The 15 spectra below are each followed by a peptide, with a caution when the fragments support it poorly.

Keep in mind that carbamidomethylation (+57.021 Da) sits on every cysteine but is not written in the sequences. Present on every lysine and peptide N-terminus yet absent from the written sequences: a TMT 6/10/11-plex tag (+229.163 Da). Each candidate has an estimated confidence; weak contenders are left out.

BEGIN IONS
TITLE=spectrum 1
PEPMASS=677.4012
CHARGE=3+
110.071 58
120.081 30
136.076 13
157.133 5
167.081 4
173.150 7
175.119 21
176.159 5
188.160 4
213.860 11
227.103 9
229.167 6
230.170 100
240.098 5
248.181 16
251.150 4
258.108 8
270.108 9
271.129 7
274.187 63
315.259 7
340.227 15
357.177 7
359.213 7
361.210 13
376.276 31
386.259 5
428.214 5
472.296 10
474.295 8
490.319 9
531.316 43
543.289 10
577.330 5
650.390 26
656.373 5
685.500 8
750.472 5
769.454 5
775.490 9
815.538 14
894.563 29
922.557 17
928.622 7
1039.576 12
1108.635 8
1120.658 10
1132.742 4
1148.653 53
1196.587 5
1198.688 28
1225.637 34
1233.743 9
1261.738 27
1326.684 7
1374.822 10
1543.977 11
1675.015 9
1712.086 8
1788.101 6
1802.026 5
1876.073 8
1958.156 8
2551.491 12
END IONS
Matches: {"KMGFPEIILPGDVR": "98%"}
Species: Homo sapiens
Assignments: imm F 120.081 | y(1) 175.119 | tag ion 230.170 | internal-PGD 270.108 | y(2) 274.187 | y(5) 543.289 | y(6) 656.373 | y(7) 769.454 | b(3) 775.490 | a(4) 894.563 | b(4) 922.557 | y(10) 1108.635 | a(6) 1120.658 | b(6) 1148.653 | a(7) 1233.743 | b(7) 1261.738 | b(8) 1374.822

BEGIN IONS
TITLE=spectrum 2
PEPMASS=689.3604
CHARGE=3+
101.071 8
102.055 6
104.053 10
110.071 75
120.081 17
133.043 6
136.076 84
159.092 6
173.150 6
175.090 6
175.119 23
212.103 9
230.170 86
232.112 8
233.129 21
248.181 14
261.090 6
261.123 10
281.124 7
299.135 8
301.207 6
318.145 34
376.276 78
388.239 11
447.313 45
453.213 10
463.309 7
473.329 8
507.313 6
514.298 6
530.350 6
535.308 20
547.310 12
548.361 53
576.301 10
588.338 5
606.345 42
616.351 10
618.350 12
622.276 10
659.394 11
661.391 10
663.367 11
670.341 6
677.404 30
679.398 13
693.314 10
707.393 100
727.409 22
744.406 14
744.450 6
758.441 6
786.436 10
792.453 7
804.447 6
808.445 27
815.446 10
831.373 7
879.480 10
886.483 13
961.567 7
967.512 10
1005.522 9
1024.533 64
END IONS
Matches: {"ASFATPYGYAMETAK": "99%"}
Species: Homo sapiens
Assignments: imm E 102.055 | imm M 104.053 | imm F 120.081 | imm Y 136.076 | tag ion 230.170 | internal-PY-CO 233.129 | internal-ME 261.090 | internal-PY 261.123 | b(1) 301.207 | internal-PYG 318.145 | y(1) 376.276 | b(2) 388.239 | y(2) 447.313 | a(3) 507.313 | y(3)-H2O 530.350 | b(3) 535.308 | y(3) 548.361 | b(4)-H2O 588.338 | b(4) 606.345 | y(4)-H2O 659.394 | y(4) 677.404 | a(5) 679.398 | b(5) 707.393 | b(6)-H2O 786.436 | b(6) 804.447 | y(5) 808.445 | y(6) 879.480 | b(7) 967.512 | b(8) 1024.533

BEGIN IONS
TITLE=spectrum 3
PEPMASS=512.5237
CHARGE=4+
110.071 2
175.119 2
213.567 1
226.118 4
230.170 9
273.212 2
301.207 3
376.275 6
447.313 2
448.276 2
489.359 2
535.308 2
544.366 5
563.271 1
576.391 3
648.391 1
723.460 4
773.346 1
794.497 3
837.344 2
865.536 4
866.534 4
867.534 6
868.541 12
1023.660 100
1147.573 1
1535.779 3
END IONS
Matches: {"M[Oxidation]ADCGGLPQISQPAK": "90%"}
Species: Homo sapiens
Assignments: tag ion 230.170 | y(1) 376.275 | y(2) 447.313 | y(3) 544.366 | b(3) 563.271 | b(6)-CH4SO 773.346 | b(6) 837.344

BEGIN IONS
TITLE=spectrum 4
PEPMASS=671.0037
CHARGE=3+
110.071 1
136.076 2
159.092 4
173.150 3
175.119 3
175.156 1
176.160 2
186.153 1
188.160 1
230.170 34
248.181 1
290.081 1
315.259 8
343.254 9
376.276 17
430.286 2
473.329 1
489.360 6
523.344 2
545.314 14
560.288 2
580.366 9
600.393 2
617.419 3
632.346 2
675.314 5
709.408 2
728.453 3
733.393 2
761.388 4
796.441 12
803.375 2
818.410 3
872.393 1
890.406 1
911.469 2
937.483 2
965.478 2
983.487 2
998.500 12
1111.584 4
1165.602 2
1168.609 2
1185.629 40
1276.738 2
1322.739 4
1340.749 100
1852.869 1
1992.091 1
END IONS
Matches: {"SNEDQSM[Oxidation]GNWQIK": "90%"}
Species: Homo sapiens
Assignments: imm W 159.092 | tag ion 230.170 | y(1) 376.276 | y(2) 489.360 | b(3) 560.288 | y(3)-NH3 600.393 | y(3) 617.419 | b(4) 675.314 | b(5) 803.375 | b(6)-H2O 872.393 | b(6) 890.406

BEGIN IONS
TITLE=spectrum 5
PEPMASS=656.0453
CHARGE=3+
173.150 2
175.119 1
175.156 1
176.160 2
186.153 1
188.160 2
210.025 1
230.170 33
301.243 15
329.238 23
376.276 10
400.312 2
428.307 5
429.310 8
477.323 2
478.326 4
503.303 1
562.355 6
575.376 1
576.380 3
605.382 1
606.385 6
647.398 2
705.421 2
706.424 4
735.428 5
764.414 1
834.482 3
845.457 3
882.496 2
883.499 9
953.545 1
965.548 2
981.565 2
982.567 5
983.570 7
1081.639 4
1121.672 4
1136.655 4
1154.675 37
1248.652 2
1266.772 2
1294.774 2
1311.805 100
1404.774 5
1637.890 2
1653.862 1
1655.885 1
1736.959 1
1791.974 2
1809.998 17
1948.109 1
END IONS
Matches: {"VSSINDKSDWK": "99%"}
Species: Homo sapiens
Assignments: tag ion 230.170 | a(1) 301.243 | b(1) 329.238 | y(1) 376.276 | b(3) 503.303 | y(2) 562.355 | y(4) 764.414 | b(6) 845.457 | p(2+) 983.570 | y(5) 1121.672 | b(9) 1404.774 | y(10) 1637.890

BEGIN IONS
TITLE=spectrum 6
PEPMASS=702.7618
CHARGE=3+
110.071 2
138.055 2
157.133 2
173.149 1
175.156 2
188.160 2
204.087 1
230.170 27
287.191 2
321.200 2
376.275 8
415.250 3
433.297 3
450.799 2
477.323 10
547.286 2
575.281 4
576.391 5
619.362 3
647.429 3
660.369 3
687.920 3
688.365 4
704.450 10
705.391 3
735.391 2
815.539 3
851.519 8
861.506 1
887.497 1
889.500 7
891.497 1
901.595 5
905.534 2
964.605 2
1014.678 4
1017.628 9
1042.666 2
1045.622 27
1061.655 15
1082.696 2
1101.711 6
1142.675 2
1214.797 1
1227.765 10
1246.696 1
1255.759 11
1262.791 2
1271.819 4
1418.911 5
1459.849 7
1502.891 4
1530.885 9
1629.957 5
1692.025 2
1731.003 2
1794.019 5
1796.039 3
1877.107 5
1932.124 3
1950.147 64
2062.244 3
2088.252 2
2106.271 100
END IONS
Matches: {"GQCIKPLFGAVTK": "99%"}
Species: Homo sapiens
Assignments: tag ion 230.170 | b(1) 287.191 | y(1) 376.275 | b(2) 415.250 | y(2) 477.323 | a(3) 547.286 | b(3) 575.281 | y(3) 576.391 | y(4) 647.429 | a(4) 660.369 | b(4) 688.365 | y(5) 704.450 | y(6) 851.519 | y(7) 964.605 | a(5) 1017.628 | b(5) 1045.622 | y(8) 1061.655 | b(6) 1142.675 | a(7) 1227.765 | b(7) 1255.759 | y(9) 1418.911 | b(9) 1459.849 | a(10) 1502.891 | b(10) 1530.885 | b(11) 1629.957 | y(11) 1692.025 | b(12) 1731.003 | p 2106.271

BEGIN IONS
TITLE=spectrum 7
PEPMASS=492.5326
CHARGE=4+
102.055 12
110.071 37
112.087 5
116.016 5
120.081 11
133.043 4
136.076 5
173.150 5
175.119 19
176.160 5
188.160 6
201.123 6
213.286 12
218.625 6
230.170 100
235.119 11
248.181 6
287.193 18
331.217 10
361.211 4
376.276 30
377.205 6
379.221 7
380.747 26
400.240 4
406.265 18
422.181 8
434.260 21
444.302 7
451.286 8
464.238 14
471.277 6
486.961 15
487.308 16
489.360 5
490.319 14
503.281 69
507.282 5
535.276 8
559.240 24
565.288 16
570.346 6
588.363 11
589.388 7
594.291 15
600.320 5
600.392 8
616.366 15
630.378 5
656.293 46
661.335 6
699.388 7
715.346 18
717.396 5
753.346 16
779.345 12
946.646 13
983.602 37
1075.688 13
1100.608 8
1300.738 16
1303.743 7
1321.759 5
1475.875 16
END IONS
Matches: {"M[Oxidation]SAEDIEKVNK": "90%"}
Assignments: imm E 102.055 | tag ion 230.170 | y(1) 376.276 | b(1) 377.205 | b(2)-CH4SO 400.240 | b(2) 464.238 | b(3)-CH4SO 471.277 | y(2) 490.319 | a(3) 507.282 | b(3) 535.276 | y(3) 589.388 | b(4)-CH4SO 600.320 | b(5)-CH4SO 715.346 | b(5) 779.345 | y(4) 946.646 | y(5) 1075.688

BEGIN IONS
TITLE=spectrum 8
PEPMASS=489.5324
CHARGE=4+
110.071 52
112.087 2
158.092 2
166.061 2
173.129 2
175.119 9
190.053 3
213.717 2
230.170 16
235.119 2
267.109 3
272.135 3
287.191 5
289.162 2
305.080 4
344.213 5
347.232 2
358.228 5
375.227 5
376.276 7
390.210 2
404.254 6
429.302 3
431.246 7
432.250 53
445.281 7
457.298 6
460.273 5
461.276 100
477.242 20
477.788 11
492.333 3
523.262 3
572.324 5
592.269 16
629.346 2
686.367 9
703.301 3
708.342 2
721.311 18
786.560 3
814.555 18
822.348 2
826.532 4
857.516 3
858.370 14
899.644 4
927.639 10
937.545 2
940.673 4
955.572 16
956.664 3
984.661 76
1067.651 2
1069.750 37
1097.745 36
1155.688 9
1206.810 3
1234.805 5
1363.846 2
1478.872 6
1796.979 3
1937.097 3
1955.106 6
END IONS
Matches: {"NLKLGIHEDSTNR": "99%"}
Species: Homo sapiens
Assignments: imm H 110.071 | imm R-NH3 112.087 | y(1)-NH3 158.092 | y(1) 175.119 | tag ion 230.170 | internal-HE 267.109 | y(2)-NH3 272.135 | y(2) 289.162 | b(1) 344.213 | y(3) 390.210 | a(2) 429.302 | b(2) 457.298 | y(4) 477.242 | y(5) 592.269 | y(6)-H2O 703.301 | y(6) 721.311 | a(3) 786.560 | b(3) 814.555 | y(7) 858.370 | a(4) 899.644 | b(4) 927.639 | a(5) 956.664 | b(5) 984.661 | a(6) 1069.750 | b(6) 1097.745 | a(7) 1206.810 | b(7) 1234.805 | b(8) 1363.846 | b(9) 1478.872 | p 1955.106

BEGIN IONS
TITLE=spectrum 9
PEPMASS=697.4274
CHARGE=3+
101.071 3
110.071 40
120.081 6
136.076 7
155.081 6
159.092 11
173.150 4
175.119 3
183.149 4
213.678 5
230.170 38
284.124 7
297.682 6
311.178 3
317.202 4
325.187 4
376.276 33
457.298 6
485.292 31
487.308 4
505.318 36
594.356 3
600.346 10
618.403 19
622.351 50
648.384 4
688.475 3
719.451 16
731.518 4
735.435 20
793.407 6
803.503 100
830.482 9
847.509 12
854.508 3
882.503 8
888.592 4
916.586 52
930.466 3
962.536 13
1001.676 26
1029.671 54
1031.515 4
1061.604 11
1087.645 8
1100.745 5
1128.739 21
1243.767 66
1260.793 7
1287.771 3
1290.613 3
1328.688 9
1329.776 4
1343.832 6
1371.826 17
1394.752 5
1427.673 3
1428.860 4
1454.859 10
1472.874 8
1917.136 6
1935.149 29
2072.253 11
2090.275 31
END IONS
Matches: {"TKDLIVDQTIEK": "90%", "TKDLLVDQTIEK": "10%"}
Mass alone cannot separate the I and L versions.
Assignments, assuming the first: imm Q 101.071 | tag ion 230.170 | y(1) 376.276 | y(2)-H2O 487.308 | y(2) 505.318 | y(3) 618.403 | b(2) 688.475 | y(4) 719.451 | b(3) 803.503 | y(5)-NH3 830.482 | y(5) 847.509 | a(4) 888.592 | b(4) 916.586 | y(6) 962.536 | a(5) 1001.676 | b(5) 1029.671 | y(7) 1061.604 | a(6) 1100.745 | b(6) 1128.739 | b(7) 1243.767 | y(9) 1287.771 | a(8) 1343.832 | b(8) 1371.826 | b(9)-H2O 1454.859 | b(9) 1472.874 | p 2090.275

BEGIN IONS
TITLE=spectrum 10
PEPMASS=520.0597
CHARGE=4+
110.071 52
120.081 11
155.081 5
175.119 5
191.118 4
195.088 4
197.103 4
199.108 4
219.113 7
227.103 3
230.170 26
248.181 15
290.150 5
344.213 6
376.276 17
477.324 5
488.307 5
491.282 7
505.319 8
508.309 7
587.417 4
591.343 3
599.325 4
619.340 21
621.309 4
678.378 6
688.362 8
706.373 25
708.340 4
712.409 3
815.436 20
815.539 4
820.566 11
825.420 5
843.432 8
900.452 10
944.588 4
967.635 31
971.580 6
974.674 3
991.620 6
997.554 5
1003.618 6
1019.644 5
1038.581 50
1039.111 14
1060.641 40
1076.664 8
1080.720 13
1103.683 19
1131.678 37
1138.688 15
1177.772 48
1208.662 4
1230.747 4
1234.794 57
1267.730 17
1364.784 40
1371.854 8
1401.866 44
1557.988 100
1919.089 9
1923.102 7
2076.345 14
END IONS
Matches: {"NFQSHGPIFSKK": "99%"}
Species: Homo sapiens
Assignments: imm H 110.071 | imm F 120.081 | tag ion 230.170 | b(1) 344.213 | y(1) 376.276 | b(2) 491.282 | a(3) 591.343 | b(3) 619.340 | a(4) 678.378 | b(4)-H2O 688.362 | b(4) 706.373 | a(5) 815.436 | y(3) 820.566 | b(5)-H2O 825.420 | b(5) 843.432 | b(6) 900.452 | y(4) 967.635 | p(2+) 1039.111 | y(5) 1080.720 | y(6) 1177.772 | y(7) 1234.794 | y(8) 1371.854

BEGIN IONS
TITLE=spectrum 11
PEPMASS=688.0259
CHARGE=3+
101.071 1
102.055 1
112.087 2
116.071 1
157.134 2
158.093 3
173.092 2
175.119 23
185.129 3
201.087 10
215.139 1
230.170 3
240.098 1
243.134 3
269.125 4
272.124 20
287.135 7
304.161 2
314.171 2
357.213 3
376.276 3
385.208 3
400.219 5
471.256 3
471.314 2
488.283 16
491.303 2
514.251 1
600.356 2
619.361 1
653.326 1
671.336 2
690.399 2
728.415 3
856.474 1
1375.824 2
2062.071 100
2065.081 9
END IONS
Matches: {"LQEQQQQMEAQDK": "90%"}
Species: Homo sapiens
Assignments: imm Q 101.071 | imm E 102.055 | tag ion 230.170 | y(1) 376.276 | b(2) 471.314 | y(2) 491.303 | b(3) 600.356 | y(3) 619.361 | y(4) 690.399 | b(4) 728.415 | b(5) 856.474 | p 2062.071

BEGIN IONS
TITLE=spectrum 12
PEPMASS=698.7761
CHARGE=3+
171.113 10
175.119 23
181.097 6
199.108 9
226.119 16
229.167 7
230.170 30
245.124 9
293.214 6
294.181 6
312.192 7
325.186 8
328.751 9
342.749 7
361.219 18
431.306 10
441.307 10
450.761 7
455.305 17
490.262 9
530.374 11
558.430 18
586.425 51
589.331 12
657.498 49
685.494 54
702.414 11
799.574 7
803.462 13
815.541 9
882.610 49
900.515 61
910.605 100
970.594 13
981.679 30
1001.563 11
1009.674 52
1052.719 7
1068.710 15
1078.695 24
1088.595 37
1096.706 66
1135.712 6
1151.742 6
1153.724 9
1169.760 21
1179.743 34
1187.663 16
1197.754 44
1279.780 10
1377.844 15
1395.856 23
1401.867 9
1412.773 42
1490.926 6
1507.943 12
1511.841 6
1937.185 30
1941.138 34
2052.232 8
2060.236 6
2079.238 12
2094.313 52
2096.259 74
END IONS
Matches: {"KLDNKDLFGK": "60%"}
Assignments: tag ion 230.170 | b(3) 815.541 | y(7) 1279.780 | b(6) 1401.867 | p 2094.313

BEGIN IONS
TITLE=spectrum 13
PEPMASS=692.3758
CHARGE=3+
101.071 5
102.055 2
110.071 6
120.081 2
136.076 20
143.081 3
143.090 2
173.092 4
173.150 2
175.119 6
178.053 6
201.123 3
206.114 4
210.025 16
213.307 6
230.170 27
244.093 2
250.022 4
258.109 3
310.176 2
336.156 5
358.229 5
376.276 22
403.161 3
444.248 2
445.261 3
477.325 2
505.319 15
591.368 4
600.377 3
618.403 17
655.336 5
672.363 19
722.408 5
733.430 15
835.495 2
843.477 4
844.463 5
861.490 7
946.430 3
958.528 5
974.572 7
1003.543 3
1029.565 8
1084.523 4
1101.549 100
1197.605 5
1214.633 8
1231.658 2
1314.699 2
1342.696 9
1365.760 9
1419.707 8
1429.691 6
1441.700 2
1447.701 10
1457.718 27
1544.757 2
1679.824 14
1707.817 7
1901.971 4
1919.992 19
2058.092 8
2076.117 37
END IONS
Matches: {"GGRGDVGSADIQDLEK": "90%"}
Species: Homo sapiens
Assignments: imm Q 101.071 | imm E 102.055 | tag ion 230.170 | internal-QD 244.093 | y(1) 376.276 | y(2) 505.319 | y(3) 618.403 | b(5)-NH3 655.336 | b(5) 672.363 | y(4) 733.430 | y(5)-H2O 843.477 | y(5)-NH3 844.463 | y(5) 861.490 | y(6) 974.572 | b(10)-NH3 1084.523 | b(10) 1101.549 | b(11)-NH3 1197.605 | b(11) 1214.633 | a(12) 1314.699 | b(12) 1342.696 | b(13) 1457.718

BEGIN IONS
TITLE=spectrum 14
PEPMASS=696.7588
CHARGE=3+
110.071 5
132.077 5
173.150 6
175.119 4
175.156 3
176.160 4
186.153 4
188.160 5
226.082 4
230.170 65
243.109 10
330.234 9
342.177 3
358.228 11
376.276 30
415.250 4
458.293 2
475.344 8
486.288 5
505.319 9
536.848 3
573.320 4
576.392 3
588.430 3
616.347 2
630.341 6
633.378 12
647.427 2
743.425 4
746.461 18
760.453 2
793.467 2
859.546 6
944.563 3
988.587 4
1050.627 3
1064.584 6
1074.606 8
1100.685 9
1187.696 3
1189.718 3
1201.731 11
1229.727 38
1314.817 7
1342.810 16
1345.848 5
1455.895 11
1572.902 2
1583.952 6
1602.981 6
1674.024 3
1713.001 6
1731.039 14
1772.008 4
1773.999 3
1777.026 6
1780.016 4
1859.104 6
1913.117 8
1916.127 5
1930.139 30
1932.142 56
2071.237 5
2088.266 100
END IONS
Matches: {"QGASGIKEIIQEK": "99%"}
Species: Homo sapiens
Assignments: tag ion 230.170 | a(1) 330.234 | b(1) 358.228 | y(1) 376.276 | b(2) 415.250 | a(3) 458.293 | b(3) 486.288 | y(2) 505.319 | b(4) 573.320 | y(3)-NH3 616.347 | b(5) 630.341 | y(3) 633.378 | b(6) 743.425 | y(4) 746.461 | y(5) 859.546 | y(6) 988.587 | b(7) 1100.685 | a(8) 1201.731 | b(8) 1229.727 | a(9) 1314.817 | b(9) 1342.810 | y(7) 1345.848 | b(10) 1455.895 | b(11) 1583.952 | y(10) 1602.981 | y(11) 1674.024 | b(12) 1713.001 | y(12) 1731.039 | p 2088.266

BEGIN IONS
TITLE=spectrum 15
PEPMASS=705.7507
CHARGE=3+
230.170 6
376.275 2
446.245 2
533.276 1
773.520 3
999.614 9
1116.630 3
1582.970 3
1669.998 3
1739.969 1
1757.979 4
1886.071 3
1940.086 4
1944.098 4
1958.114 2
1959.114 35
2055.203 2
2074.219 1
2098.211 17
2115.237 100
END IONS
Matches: {"SESPKEPEQLRK": "90%"}
Assignments: tag ion 230.170 | y(1) 376.275 | b(2) 446.245 | b(3) 533.276 | y(4) 773.520 | y(6) 999.614 | b(6) 1116.630 | y(9) 1582.970 | y(10) 1669.998 | b(11) 1739.969 | p 2115.237

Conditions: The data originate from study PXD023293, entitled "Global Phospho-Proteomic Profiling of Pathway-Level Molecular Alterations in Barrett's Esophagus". The sample derives from Homo sapiens. Cleavage enzyme: trypsin. The data come from Q Exactive HF-X. These are deconvoluted peaks, so an ion of higher charge, the precursor included, can appear at its 1+ m/z.